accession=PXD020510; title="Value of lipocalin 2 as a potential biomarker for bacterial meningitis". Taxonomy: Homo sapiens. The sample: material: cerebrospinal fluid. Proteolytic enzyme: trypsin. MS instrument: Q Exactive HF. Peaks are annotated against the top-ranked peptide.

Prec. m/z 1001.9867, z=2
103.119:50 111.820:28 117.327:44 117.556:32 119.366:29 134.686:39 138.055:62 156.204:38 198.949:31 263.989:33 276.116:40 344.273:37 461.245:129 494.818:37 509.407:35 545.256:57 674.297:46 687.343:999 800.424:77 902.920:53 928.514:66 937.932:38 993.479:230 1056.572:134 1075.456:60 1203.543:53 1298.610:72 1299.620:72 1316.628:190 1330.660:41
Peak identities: 461.245 is y4; 545.256 is b5; 674.297 is b6; 687.343 is y6; 800.424 is y7; 928.514 is y8; 937.932 is y17^2; 993.479 is parent-NH3^2; 1056.572 is y9; 1075.456 is b10; 1203.543 is b11; 1298.610 is b12-H2O; 1299.620 is b12-H2O isotope; 1316.628 is b12
Match: KATEDEGSEQKIPEATNR (prob. 0.90)
Cleavages seen: 8 of 17
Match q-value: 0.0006
Source protein: Antithrombin-III (SERPINC1, P01008)
Neutral mass: 2001.959 Da